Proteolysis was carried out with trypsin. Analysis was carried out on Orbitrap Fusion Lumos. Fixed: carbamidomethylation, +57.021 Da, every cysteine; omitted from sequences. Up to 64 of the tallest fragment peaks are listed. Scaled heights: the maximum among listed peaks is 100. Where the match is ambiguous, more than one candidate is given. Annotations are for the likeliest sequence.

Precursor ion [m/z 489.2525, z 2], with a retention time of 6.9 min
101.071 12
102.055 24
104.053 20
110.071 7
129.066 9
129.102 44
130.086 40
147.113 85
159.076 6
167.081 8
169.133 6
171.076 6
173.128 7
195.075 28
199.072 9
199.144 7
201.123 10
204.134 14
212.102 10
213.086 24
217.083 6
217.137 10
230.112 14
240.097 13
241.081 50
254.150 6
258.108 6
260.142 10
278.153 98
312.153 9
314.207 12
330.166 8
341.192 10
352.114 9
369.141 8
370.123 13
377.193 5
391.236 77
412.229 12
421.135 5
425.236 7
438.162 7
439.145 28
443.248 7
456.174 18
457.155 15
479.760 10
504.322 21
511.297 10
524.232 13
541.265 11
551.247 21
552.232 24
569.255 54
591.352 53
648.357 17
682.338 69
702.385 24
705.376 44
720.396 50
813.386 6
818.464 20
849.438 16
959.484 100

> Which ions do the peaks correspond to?
ion	m/z
y2	278.153
y1	147.113
y3	391.236
b6-H2O	682.338
b5-H2O	569.255
y5	591.352
b2-NH3	241.081
y6	720.396
y1-H2O	129.102
y1-NH3	130.086
immonium E	102.055
y6-H2O	702.385
y4	504.322
immonium M	104.053
b4-H2O	456.174
y7	849.438
b4-NH3	457.155
a2	230.112
b3-NH3	370.123
b2-H2O	240.097
a1	101.071
int. SIL	314.207
y2-H2O	260.142
int. SI	201.123
int. ESI-H2O	312.153
int. ES-H2O	199.072
int. ESI	330.166
b3-H2O	369.141
int. ESIL	443.248
int. SI-CO	173.128
b7-H2O	813.386
b2	258.108
int. ES	217.083

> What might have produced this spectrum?
QEESILMK (confidence 0.99)

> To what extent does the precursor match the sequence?
The computed m/z is 489.2522; the error is therefore +0.5 ppm.

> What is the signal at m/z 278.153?
Assignment for m/z 278.153: y2, i.e. the last 2 residues (MK), charge 1+.

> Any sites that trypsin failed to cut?
No, none.

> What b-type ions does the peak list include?
b2.